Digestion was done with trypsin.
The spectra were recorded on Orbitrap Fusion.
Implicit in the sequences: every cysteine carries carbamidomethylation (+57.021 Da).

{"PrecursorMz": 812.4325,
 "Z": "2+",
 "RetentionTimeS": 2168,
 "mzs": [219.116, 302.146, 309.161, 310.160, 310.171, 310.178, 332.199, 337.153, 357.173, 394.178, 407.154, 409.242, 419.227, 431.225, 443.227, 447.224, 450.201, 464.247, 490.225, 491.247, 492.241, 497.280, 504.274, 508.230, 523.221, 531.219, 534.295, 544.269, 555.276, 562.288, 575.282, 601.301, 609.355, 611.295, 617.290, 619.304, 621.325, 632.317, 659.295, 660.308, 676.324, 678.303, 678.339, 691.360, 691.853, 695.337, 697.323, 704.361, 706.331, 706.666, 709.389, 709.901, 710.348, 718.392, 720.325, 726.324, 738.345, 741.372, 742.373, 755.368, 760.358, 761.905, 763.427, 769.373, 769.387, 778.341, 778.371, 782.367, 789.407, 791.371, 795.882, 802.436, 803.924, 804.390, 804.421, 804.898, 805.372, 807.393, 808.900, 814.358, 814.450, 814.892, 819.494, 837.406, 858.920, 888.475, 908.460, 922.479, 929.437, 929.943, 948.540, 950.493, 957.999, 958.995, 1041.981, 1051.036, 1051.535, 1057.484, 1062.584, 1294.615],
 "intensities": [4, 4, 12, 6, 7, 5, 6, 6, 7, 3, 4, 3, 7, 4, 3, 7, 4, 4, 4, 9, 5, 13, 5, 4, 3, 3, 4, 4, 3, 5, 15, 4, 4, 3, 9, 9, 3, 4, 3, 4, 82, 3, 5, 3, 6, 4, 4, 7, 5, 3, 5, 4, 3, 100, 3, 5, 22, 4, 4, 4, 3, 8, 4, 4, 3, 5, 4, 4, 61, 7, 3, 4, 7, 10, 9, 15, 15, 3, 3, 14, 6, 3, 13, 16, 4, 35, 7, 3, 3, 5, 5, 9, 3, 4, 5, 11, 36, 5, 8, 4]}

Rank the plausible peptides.
TTPYVNEPITVVYK 99%

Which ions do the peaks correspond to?
* 310.178 = y2
* 409.242 = y3
* 609.355 = y5
* 819.494 = y7
* 948.540 = y8
* 1062.584 = y9
* 761.905 = y13++
* 562.288 = b5
* 676.324 = b6
* 805.372 = b7
* 544.269 = b5-H2O
* 659.295 = b6-NH3
* 534.295 = a5
* 803.924 = prec-NH3++
* 804.421 = prec-NH3++ iso1
Probably co-isolated: AFLDQYVIGQDQTK, charge 2, m/z 813.41; its peaks: b3 332.199, b4 447.224, y4 491.247, b5 575.282, y5 619.304, b6 738.345, y7 789.407, y8 888.475, b8 950.493, y9 1051.535